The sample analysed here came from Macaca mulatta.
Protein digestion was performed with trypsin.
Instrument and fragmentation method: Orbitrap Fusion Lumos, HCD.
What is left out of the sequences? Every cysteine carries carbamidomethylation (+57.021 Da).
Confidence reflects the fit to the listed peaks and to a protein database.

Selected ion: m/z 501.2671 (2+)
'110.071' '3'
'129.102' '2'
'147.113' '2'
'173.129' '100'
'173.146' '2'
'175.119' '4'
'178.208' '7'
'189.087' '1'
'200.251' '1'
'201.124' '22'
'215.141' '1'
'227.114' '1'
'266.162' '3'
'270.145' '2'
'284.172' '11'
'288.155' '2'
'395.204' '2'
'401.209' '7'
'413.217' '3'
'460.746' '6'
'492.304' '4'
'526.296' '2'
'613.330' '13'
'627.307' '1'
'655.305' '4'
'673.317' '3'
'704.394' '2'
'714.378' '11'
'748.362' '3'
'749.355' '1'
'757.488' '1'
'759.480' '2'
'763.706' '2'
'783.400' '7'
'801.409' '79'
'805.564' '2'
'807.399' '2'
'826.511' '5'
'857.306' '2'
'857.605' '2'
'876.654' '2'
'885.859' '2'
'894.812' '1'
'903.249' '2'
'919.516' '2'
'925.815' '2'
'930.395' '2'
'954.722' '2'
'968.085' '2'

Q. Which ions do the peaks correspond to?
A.
147.113 y1 +K
284.172 y2 +H
413.217 y3 +E
526.296 y4 +L
613.330 y5 +S
714.378 y6 +T
801.409 y7 +S
401.209 y7^2
201.124 b2 +SI
288.155 b3 +S
129.102 y1-18
266.162 y2-18
395.204 y3-18
783.400 y7-18
270.145 b3-18
173.129 a2
189.087 internal ST
110.071 immonium H

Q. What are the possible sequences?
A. SISTSLEHK (confidence 0.99)